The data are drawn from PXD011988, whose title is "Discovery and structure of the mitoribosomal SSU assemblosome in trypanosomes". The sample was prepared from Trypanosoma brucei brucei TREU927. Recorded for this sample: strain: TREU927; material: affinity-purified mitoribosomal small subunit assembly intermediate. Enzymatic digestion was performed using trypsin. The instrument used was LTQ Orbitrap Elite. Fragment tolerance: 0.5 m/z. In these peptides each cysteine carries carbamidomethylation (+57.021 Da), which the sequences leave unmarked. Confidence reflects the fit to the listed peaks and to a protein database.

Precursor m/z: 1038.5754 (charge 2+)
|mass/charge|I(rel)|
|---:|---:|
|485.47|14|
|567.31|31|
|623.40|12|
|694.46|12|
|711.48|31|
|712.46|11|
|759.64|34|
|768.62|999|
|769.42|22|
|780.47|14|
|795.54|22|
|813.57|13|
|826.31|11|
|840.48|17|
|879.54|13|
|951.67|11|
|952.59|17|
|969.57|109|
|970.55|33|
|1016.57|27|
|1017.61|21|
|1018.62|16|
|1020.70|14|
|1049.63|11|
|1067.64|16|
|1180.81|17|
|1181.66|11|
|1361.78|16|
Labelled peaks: 711.48 [y6+], 840.48 [y7+ +E], 969.57 [y8+ +E], 768.62 [y14++], 780.47 [b8+], 879.54 [b9+ +V], 759.64 [y14-H2O++], 712.46 [y6+ M+1], 970.55 [y8+ M+1]
Proposed peptide: VNLVDPAAVLDEEAPVLRR
Est. probability: 90%
Also possible: -
PTMs: none; Molecular formula: C91H154N26O29; Matched intensity: 80%; Bonds covered: 6 of 18; Protein's organism: Trypanosoma brucei; Neutral mass: 2075.136 Da